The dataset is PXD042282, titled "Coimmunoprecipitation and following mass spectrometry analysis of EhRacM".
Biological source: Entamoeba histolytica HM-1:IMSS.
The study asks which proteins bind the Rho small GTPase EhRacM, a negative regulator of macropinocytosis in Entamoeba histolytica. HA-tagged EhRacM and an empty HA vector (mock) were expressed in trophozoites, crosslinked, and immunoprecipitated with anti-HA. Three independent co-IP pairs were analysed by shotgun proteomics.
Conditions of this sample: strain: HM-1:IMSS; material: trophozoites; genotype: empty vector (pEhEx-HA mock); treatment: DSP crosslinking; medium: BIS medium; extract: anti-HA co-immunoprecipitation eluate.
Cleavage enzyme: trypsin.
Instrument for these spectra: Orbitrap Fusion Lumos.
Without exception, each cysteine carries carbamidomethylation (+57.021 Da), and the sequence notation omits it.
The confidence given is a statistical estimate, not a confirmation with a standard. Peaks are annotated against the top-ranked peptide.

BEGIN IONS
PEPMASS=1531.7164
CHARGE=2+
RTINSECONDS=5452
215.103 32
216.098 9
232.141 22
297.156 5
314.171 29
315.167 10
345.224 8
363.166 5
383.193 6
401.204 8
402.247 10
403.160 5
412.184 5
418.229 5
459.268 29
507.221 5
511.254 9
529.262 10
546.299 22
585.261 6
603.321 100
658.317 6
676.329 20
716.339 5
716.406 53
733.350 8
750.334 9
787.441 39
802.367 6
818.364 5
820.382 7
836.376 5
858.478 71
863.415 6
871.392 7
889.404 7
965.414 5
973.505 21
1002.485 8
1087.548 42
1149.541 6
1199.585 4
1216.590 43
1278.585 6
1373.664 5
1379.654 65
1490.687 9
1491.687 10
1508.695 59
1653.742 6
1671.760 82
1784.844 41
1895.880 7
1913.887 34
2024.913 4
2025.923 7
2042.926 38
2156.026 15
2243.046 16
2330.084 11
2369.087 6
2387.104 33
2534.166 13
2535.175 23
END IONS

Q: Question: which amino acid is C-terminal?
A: The residue is arginine (R).

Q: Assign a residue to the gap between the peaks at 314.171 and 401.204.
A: That is a gap of 87.033, so it matches serine (S) (residue mass 87.032).

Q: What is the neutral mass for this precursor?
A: A neutral mass of 3061.418 Da follows from (m/z − 1.00728) × 2.

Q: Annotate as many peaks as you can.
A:
- 232.14: y2
- 345.22: y3
- 402.25: y4
- 459.27: y5
- 546.30: y6
- 603.32: y7
- 716.41: y8
- 787.44: y9
- 858.48: y10
- 973.51: y11
- 1087.55: y12
- 1216.59: y13
- 1379.65: y14
- 1508.70: y15
- 1671.76: y16
- 836.38: y16^2+
- 1784.84: y17
- 1913.89: y18
- 2042.93: y19
- 2156.03: y20
- 2243.05: y21
- 2330.08: y22
- 2387.10: y23
- 2534.17: y24
- 215.10: b2
- 314.17: b3
- 401.20: b4
- 529.26: b5
- 676.33: b6
- 733.35: b7
- 820.38: b8
- 1149.54: b11
- 1278.59: b12
- 1490.69: y15-H2O
- 1653.74: y16-H2O
- 1895.88: y18-H2O
- 2024.91: y19-H2O
- 2369.09: y23-H2O
- 383.19: b4-H2O
- 511.25: b5-H2O
- 658.32: b6-H2O
- 802.37: b8-H2O
- 889.40: b9-H2O
- 1002.49: b10-H2O
- 1373.66: b13-H2O
- 216.10: SQ internal
- 297.16: VSQ-H2O internal
- 315.17: VSQ internal
- 363.17: SQF internal
- 1491.69: y15-H2O isotope
- 2025.92: y19-H2O isotope
- 2535.18: y24 isotope

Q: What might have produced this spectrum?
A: DVVSQFGSSLEELYEYENDAALGSGGLGR
Confidence: confident, 99%

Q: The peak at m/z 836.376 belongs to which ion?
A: m/z 836.376 corresponds to y16^2+, i.e. the last 16 residues (YEYENDAALGSGGLGR), charge 2+.